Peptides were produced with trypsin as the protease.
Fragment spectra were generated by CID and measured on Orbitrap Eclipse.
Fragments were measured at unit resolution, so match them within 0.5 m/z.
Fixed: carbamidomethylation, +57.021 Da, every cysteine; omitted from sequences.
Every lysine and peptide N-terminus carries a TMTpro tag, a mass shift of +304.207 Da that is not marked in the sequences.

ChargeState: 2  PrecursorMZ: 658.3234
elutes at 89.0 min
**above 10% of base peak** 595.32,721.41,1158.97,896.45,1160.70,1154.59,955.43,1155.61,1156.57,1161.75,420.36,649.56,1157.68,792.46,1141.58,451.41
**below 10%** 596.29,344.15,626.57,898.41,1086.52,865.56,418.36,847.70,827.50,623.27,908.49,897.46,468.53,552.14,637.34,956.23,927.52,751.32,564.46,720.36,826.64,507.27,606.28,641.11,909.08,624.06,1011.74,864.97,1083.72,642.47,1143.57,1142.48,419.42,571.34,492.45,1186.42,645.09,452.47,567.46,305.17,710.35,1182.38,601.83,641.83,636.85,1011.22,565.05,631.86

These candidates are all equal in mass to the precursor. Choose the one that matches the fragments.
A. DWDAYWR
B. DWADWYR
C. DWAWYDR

A, that is, DWDAYWR. Totals of matched b and y ions: 9 for A, 6 for B and 5 for C.

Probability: 0.99
Peak identities: {"y2-NH3": 344.15, "b1": 420.36, "y3-NH3": 507.27, "y4": 595.32, "y4 isotope": 596.29, "b2": 606.28, "prec-H2O 2+": 649.56, "y5": 710.35, "b3": 721.41, "b4": 792.46, "y6": 896.45, "y6 isotope": 897.46, "a5": 927.52, "b5": 955.43, "b6": 1141.58, "b6 isotope": 1142.48}